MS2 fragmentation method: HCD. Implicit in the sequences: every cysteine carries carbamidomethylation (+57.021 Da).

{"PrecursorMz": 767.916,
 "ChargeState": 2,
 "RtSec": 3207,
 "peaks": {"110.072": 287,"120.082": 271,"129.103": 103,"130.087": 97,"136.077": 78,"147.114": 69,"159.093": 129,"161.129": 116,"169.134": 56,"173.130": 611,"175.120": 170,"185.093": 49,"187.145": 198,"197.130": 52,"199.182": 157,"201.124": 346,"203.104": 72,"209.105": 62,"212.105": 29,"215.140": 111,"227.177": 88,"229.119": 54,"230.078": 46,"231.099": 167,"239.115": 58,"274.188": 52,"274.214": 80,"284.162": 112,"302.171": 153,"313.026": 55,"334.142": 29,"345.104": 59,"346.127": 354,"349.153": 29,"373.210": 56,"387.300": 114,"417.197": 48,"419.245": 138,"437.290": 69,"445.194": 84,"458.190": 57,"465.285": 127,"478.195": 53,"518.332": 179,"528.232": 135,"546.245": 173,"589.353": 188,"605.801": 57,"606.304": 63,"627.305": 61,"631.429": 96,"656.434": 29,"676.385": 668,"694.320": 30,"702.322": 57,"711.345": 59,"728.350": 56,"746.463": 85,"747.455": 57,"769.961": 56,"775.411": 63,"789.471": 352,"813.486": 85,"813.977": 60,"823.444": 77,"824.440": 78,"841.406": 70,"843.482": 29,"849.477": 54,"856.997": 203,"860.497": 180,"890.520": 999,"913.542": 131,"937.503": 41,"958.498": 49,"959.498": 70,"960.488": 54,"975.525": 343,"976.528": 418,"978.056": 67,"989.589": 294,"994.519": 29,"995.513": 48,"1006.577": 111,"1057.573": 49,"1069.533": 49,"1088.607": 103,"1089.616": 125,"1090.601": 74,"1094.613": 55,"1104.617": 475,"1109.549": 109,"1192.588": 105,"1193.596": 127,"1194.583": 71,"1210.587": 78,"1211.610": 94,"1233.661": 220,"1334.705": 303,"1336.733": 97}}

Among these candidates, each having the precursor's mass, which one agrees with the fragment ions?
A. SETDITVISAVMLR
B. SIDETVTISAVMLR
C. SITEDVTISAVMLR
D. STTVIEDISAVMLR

The answer is C. Looking at matched b and y ions, we get 7 for A, 11 for B, 13 for C and 5 for D.

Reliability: 99%
Labelled peaks: 173.13 [a2] | 175.12 [y1] | 187.15 [internal-IT-28] | 197.13 [internal-IT-18] | 201.12 [b2] | 203.10 [internal-TE-28] | 215.14 [internal-IT] | 231.10 [internal-TE] | 284.16 [b3-18] | 302.17 [b3] | 346.13 [internal-TED] | 373.21 [internal-TISA] | 419.25 [y3] | 445.19 [internal-TEDV] | 528.23 [b5-18] | 546.25 [b5] | 589.35 [y5] | 627.31 [b6-18] | 676.39 [y6] | 728.35 [b7-18] | 789.47 [y7] | 890.52 [y8] | 989.59 [y9] | 1104.62 [y10] | 1233.66 [y11] | 1334.71 [y12]